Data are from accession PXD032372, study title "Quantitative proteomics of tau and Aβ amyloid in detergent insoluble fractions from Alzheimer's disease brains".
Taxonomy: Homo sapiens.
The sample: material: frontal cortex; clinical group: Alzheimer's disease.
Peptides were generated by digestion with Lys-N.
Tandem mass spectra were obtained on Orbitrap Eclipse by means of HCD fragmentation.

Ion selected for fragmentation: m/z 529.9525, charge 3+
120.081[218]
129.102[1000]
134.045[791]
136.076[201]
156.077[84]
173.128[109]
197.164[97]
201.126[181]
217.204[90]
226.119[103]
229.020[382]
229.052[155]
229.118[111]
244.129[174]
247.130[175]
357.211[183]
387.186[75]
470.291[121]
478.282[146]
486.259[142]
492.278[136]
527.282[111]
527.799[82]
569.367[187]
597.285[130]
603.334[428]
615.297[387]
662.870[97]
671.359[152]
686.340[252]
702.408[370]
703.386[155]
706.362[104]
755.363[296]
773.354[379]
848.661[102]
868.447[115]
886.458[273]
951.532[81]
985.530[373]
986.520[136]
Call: KDIEEASLVKVELD
Confidence: confident
Molecular formula: C69H118N16O26 | Monoisotopic mass: 1586.8403 Da | Error: -2.9 ppm | Bonds covered: 10 of 13 | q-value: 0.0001 | Organism: Homo sapiens | Neutral mass: 1586.836 Da | Order not fixed by the main ion series: K1-D2, K10-E12
Marked peaks:
134.045,y(1)
173.128,internal SL-CO
201.126,internal SL
226.119,b(2)-H2O
229.118,y(2)-H2O
244.129,b(2)
247.130,y(2)
357.211,b(3)
387.186,b(7) 2+
478.282,y(9)-H2O 2+
486.259,b(4)
597.285,b(5)-H2O
603.334,y(5)
615.297,b(5)
671.359,b(12) 2+
686.340,b(6)
702.408,y(6)
755.363,b(7)-H2O
773.354,b(7)
868.447,b(8)-H2O
886.458,b(8)
985.530,b(9)